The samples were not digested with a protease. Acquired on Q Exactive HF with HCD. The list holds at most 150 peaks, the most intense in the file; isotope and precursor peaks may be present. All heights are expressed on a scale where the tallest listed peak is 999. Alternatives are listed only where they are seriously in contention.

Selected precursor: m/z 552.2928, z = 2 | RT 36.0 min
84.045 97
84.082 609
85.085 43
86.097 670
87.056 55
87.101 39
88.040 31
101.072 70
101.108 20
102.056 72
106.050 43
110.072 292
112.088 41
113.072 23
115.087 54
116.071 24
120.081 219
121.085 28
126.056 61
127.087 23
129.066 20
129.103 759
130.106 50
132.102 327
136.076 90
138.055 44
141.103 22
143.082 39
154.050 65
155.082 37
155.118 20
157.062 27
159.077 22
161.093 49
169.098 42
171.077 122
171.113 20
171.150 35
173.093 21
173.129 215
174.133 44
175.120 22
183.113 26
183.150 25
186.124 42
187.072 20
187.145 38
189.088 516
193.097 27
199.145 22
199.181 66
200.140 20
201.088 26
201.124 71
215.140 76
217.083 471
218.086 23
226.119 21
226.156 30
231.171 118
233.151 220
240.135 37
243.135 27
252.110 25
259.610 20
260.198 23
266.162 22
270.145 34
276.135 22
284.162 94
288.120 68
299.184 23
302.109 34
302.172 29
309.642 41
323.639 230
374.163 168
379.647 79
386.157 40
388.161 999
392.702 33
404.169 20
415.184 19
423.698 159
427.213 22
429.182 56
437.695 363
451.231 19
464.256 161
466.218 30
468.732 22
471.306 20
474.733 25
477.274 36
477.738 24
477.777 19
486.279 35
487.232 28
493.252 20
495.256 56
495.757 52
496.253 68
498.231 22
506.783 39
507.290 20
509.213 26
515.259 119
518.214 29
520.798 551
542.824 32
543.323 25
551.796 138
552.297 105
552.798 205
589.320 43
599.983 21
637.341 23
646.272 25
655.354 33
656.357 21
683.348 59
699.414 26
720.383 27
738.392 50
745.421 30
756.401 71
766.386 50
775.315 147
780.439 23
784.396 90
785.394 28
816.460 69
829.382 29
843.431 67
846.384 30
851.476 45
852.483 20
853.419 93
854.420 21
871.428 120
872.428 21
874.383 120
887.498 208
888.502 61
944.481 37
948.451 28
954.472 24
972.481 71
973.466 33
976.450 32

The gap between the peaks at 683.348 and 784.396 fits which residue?
With a residue mass of 101.048, threonine (T) matches the gap of 101.048.

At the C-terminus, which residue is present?
Residue: leucine or isoleucine (L/I).

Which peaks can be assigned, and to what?
132.102: y1 +L | 233.151: y2 +T | 589.320: y6 | 745.421: y7 +R | 816.460: y8 +A | 887.498: y9 +A | 217.083: b2 +SE | 288.120: b3 +A | 515.259: b5 +AR | 683.348: b7 +PA | 784.396: b8 +T | 392.702: b8²⁺ | 871.428: b9 +S | 972.481: b10 +T | 215.140: y2-H2O | 302.172: y3-H2O | 498.231: b5-NH3 | 766.386: b8-H2O | 853.419: b9-H2O | 427.213: b9-H2O²⁺ | 954.472: b10-H2O | 477.738: b10-H2O²⁺ | 189.088: a2 | 655.354: a7 | 756.401: a8 | 843.431: a9 | 944.481: a10 | 270.145: PAT internal | 299.184: AAR internal | 84.045: imm(E-H2O) | 86.097: imm(L/I) | 102.056: imm(E) | 112.088: imm(R-NH3) | 87.101: imm(L/I)+i | 218.086: b2+i | 656.357: a7+i | 785.394: b8+i | 854.420: b9-H2O+i | 872.428: b9+i | 888.502: y9+i

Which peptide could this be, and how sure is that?
SEAARPATSTL (0.99)
Likely interfering peptide: HEHNQEVVL, charge 2, m/z 552.78; its peaks: 231.171: y2 | 404.169: b3 | 518.214: b4 | 646.272: b5 | 775.315: b6 | 874.383: b7